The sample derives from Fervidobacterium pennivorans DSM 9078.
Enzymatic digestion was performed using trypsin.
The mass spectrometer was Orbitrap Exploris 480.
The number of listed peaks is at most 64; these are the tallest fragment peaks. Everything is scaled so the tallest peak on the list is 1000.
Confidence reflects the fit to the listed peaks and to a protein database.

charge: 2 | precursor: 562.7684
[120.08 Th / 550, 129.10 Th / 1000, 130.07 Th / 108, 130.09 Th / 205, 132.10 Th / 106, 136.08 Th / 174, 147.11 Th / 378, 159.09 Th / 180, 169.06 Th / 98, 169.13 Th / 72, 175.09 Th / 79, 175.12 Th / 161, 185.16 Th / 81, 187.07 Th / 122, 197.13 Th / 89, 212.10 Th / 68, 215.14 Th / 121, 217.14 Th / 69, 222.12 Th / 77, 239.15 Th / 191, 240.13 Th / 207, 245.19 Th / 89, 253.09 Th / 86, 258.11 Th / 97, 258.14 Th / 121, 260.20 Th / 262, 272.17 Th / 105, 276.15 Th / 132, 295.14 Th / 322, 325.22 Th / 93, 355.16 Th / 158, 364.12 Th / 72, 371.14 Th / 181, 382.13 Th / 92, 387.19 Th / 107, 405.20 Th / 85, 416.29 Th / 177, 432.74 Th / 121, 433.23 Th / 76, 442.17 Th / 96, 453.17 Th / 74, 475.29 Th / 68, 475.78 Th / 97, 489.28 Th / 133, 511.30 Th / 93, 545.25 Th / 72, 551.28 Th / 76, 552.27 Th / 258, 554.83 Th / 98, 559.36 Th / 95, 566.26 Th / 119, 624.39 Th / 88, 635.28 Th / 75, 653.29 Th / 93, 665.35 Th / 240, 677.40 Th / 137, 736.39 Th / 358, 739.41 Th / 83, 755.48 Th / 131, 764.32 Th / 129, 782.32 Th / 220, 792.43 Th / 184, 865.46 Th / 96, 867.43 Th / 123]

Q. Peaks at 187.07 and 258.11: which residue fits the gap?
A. Subtraction gives 71.04, which matches the residue mass of alanine (A) (71.04).

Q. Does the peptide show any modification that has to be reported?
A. No reportable modification.

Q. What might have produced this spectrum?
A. {"EGAMALFEEK": "99%"}

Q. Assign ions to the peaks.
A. {"147.11": "y1", "276.15": "y2", "405.20": "y3", "552.27": "y4", "665.35": "y5", "736.39": "y6", "867.43": "y7", "187.07": "b2", "258.11": "b3", "129.10": "y1-H2O", "130.09": "y1-NH3", "258.14": "y2-H2O", "387.19": "y3-H2O", "169.06": "b2-H2O", "371.14": "b4-H2O", "442.17": "b5-H2O", "120.08": "Imm-F"}
Likely also present: IEDHASELDNFGVLK (3+), giving y2 260.20, y4 416.29, b5 566.26, b6 653.29, y6 677.40, y7 792.43